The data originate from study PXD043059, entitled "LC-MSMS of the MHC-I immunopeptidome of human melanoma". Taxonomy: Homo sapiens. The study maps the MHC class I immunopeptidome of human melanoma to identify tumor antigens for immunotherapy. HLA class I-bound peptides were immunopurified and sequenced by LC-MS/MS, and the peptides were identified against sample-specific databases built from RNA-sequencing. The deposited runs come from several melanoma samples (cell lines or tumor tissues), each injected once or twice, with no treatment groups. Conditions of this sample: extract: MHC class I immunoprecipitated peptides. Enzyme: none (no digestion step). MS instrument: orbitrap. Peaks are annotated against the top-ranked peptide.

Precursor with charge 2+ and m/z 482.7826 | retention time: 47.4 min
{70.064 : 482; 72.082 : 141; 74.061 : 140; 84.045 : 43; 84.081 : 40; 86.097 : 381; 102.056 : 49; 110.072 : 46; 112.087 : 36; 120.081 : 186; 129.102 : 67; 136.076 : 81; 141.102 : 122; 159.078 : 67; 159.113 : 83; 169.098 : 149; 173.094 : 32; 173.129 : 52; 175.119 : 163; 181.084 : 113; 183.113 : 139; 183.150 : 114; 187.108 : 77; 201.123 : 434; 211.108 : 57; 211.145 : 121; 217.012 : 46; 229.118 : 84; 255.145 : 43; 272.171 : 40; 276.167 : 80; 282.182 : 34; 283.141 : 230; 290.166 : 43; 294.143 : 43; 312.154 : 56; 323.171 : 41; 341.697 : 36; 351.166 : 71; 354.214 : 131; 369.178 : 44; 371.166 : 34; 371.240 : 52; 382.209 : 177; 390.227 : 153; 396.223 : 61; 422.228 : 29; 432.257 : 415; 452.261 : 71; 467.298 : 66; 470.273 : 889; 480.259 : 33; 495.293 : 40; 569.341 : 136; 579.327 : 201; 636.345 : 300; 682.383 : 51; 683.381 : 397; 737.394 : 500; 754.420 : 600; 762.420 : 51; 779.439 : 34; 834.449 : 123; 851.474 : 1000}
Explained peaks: 175.119 is y1 +R, 272.171 is y2 +P, 470.273 is y4 +PT, 569.341 is y5 +V, 683.381 is y6 +N, 754.420 is y7 +A, 851.474 is y8 +P, 211.145 is b2 +LP, 282.182 is b3 +A, 396.223 is b4 +N, 495.293 is b5 +V, 255.145 is y2-NH3, 452.261 is y4-H2O, 276.167 is y5-H2O++, 737.394 is y7-NH3, 834.449 is y8-NH3, 183.150 is a2, 467.298 is a5, 141.102 is internal-PA-CO, 169.098 is internal-PA, 283.141 is internal-PAN, 382.209 is internal-PANV, 70.064 is Imm-P, 72.082 is Imm-V, 74.061 is Imm-T, 86.097 is Imm-L/I, 112.087 is Imm-R-NH3
Sequence: LPANVPTPR, probability 0.99
Share of listed intensity explained: 64% | Bonds covered: 7 of 8 | Protein: Cleavage stimulation factor subunit 2 (CSTF2, P33240) | Position in protein: 311-319 | Taxon: Homo sapiens | Measured neutral mass: 963.551 Da | Stretches of unproven order: P6-T7